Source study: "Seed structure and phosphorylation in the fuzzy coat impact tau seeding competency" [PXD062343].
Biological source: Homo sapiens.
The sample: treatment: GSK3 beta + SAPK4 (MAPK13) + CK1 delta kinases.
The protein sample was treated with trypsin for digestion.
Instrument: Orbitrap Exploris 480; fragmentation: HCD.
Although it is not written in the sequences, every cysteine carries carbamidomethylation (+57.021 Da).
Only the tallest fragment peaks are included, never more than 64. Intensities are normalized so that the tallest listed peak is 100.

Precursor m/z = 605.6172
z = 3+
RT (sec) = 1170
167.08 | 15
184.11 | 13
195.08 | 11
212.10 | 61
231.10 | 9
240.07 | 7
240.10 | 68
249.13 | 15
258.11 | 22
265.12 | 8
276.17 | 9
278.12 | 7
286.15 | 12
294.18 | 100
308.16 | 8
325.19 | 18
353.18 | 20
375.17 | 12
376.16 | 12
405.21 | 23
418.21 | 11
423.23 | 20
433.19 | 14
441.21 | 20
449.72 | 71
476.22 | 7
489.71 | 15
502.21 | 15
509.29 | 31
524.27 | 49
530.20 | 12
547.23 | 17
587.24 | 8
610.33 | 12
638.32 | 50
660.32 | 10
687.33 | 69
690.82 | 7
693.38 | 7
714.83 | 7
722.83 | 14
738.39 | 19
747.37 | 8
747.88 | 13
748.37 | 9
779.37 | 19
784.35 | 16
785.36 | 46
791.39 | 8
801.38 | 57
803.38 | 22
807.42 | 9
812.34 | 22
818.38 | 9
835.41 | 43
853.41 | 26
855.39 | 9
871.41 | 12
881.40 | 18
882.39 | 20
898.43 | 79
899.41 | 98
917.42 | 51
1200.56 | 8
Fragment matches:
294.18	y2+
423.23	y3+
524.27	y4+
687.33	y5+
801.38	y6+
898.43	y7+
449.72	y7++
722.83	y11++
779.37	y12++
258.11	b2+
803.38	b6+
917.42	b7+
276.17	y2-H2O+
405.21	y3-H2O+
784.35	y6-NH3+
881.40	y7-NH3+
441.21	y7-NH3++
747.37	y12-CH4SO++
240.10	b2-H2O+
353.18	b3-H2O+
509.29	b4-H2O+
638.32	b5-H2O+
785.36	b6-H2O+
853.41	b7-CH4SO+
899.41	b7-H2O+
184.11	internal-NP-CO
212.10	internal-NP
231.10	internal-TE
265.12	internal-YT
278.12	internal-NY
286.15	internal-RE
375.17	internal-PNY
433.19	internal-REM[Oxidation]
547.23	internal-REM[Oxidation]N
Potential peptides: {"EQIREM[Oxidation]NPNYTEFK": 0.99}
Error: -0.4 ppm; Explained intensity: 75%; Bond coverage: 9 of 13; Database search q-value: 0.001; Order not fixed by the main ion series: E1-Q2, R4-M6, F13-K14